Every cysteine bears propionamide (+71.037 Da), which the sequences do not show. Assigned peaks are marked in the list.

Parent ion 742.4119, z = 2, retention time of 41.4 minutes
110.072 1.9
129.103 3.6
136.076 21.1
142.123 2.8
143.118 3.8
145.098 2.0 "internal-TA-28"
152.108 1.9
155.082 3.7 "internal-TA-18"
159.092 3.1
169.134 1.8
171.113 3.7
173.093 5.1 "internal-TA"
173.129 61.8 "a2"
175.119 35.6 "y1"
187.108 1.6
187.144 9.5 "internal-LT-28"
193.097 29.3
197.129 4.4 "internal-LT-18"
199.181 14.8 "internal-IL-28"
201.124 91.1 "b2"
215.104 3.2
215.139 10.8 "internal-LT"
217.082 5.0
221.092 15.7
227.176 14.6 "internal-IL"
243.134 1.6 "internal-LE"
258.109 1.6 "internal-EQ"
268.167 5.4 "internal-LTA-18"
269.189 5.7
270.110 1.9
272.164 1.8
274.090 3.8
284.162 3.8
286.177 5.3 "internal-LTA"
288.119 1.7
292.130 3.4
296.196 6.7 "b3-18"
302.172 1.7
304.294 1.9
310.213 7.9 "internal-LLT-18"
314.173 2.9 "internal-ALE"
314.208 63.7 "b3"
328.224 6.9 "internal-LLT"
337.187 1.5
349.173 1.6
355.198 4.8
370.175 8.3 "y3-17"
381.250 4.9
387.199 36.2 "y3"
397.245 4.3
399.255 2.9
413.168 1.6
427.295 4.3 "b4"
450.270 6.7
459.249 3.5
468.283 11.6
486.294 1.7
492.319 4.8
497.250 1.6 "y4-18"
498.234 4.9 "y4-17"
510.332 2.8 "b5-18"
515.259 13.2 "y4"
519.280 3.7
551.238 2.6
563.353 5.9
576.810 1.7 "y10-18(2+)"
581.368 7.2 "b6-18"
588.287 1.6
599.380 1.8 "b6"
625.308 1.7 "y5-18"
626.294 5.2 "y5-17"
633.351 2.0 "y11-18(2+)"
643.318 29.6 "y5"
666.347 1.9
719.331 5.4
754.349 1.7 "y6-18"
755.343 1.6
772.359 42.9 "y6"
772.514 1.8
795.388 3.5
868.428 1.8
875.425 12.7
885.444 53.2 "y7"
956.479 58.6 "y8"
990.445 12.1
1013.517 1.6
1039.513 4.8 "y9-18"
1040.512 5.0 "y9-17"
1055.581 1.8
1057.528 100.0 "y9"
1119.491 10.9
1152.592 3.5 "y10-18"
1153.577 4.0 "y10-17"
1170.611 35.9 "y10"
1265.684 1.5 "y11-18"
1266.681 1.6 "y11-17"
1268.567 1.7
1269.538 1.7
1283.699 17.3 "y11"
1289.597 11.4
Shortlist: {"SILLTALEQQPDR": "confident"}
Modified residues: none
Chemical formula: C64H110N18O22
Mass error: +3.4 ppm
Explained intensity: 76%
Neutral mass: 1482.809 Da

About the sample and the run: enzyme=trypsin. The instrument in this experiment was Q Exactive.